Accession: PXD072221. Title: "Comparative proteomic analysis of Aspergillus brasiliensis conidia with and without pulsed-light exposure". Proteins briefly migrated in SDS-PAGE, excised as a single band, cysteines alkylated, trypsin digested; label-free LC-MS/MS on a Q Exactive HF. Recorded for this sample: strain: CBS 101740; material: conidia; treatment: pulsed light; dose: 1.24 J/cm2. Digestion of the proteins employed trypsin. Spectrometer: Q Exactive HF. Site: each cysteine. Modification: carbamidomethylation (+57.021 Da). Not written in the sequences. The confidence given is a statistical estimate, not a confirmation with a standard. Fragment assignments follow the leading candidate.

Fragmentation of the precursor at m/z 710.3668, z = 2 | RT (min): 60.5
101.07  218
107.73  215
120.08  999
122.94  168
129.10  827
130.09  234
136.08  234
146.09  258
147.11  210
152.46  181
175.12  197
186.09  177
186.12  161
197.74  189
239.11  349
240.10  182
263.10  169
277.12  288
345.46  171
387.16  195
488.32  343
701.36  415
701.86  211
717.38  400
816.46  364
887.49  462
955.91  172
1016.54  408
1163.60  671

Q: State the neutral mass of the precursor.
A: 1418.719 Da, found by subtracting 1.00728 from the m/z and multiplying the difference by 2.

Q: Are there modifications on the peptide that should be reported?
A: No, none.

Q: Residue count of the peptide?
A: It has 12 residues.

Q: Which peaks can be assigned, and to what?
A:
175.12: y1 +R
488.32: y4 +LLS
717.38: y6 +ND
816.46: y7 +V
887.49: y8 +A
1016.54: y9 +E
1163.60: y10 +F
239.11: b2-H2O
240.10: b2-NH3
387.16: b3-NH3
101.07: a1
701.36: precursor-H2O(2+)
701.86: precursor-NH3(2+)
277.12: int FE
120.08: imm(F)

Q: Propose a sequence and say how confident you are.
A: {"QQFEAVNDLLSR": 0.99}

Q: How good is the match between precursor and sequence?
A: The m/z should be 710.3650 in theory, so the error is +2.6 ppm.

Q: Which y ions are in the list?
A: y1, y4, y6, y7, y8, y9 and y10.